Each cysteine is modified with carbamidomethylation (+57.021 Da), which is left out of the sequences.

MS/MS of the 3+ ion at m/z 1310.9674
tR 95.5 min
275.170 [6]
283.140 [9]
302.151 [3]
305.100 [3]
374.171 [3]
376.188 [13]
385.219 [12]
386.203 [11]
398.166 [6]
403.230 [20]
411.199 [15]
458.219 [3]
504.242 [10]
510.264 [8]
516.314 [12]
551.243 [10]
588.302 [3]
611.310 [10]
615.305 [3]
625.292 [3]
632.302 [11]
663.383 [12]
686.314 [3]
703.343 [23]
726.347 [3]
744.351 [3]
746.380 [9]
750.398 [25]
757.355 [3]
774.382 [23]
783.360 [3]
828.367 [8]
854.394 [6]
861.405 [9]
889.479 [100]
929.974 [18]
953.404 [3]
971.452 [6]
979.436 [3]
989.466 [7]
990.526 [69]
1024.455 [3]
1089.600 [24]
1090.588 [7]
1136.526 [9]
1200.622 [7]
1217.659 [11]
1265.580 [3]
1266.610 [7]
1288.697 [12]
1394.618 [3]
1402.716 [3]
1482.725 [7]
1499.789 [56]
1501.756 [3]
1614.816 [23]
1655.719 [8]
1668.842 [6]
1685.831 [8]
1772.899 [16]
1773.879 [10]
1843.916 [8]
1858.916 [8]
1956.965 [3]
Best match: DFIQQAASQFEENFATFLASADPNAQVTPEFIQQK
Confidence: 99%
Modifications: none; Theoretical neutral mass: 3929.8748 Da; Precursor mass error: +1.4 ppm; Share of listed intensity explained: 83%; Protein match: Peroxin-19 (PSYICH_LOCUS5005, A0A9P0GBZ2); Taxon: Psylliodes chrysocephalus; Precursor neutral mass: 3929.880 Da
Fragment annotation: y2 (275.17) | internal-PNA (283.14) | internal-PEF (374.17) | b3 (376.19) | y3-H2O (385.22) | y3-NH3 (386.20) | internal-ADPN (398.17) | y3 (403.23) | internal-PNAQ (411.20) | b4 (504.24) | internal-PNAQV (510.26) | y4 (516.31) | b5 (632.30) | y5 (663.38) | b6-NH3 (686.31) | b6 (703.34) | a7 (746.38) | y13^2 (750.40) | b7-NH3 (757.36) | b7 (774.38) | b8 (861.41) | y7 (889.48) | b9-H2O (971.45) | b9 (989.47) | y8 (990.53) | y9 (1089.60) | b10 (1136.53) | y10-NH3 (1200.62) | y10 (1217.66) | b11 (1265.58) | y11 (1288.70) | b12 (1394.62) | y12 (1402.72) | y13 (1499.79) | y14 (1614.82) | b14 (1655.72) | y15-NH3 (1668.84) | y15 (1685.83) | y16 (1772.90) | y17 (1843.92) | y18 (1956.97)

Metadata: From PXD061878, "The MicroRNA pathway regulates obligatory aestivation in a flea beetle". This one is from Psylliodes chrysocephalus. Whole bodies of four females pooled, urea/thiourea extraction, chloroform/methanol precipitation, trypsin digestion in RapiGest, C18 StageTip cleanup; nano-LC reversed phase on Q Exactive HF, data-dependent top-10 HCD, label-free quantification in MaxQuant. Enzyme: trypsin. Peptides were fragmented with HCD.